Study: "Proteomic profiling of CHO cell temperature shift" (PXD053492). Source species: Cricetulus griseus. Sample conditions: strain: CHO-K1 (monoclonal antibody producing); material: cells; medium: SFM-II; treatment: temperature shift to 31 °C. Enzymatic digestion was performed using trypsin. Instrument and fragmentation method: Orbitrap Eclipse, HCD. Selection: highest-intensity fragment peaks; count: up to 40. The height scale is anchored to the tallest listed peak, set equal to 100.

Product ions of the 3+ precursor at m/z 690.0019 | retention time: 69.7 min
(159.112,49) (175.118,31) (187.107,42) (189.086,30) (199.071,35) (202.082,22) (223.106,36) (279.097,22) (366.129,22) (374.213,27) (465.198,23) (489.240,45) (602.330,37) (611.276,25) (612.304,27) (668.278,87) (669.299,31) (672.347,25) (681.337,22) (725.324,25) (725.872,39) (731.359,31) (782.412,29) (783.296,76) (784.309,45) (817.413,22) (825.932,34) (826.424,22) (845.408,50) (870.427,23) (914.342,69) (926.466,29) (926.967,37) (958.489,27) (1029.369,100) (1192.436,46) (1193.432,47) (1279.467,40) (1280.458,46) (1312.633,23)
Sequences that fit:
1. ESSNSLLNHQLNEIDQAR | 0.99
Molecular formula: C84H138N28O33; Calculated mass: 2066.9981 Da; Precursor error: -6.9 ppm; Bonds covered: 12 of 17; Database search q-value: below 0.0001; Protein: HBS1-like protein (Hbs1l, A0A8C2N341); Position in protein: 59-76; Neutral mass: 2066.984 Da; Stretches of unproven order: E1-S2, S3-N4, H9-Q10, N12-E13, Q16-A17
Peaks accounted for:
175.12,y1+
189.09,a2+
199.07,b2-H2O+
374.21,y3+
489.24,y4+
602.33,y5+
612.30,b11++
725.32,b13-NH3++
725.87,y12++
731.36,b7+
782.41,y13++
817.41,y14-NH3++
825.93,y14++
845.41,b8+
926.47,y16++
926.97,y16++ 13C
958.49,y8+
Likely also present: VSYDMDGFC[+57.0215]ER [z=2] - b2+ 187.11, b4+ 465.20, y5+ 668.28, y7+ 914.34, y8+ 1029.37, y9+ 1192.44, y10+ 1279.47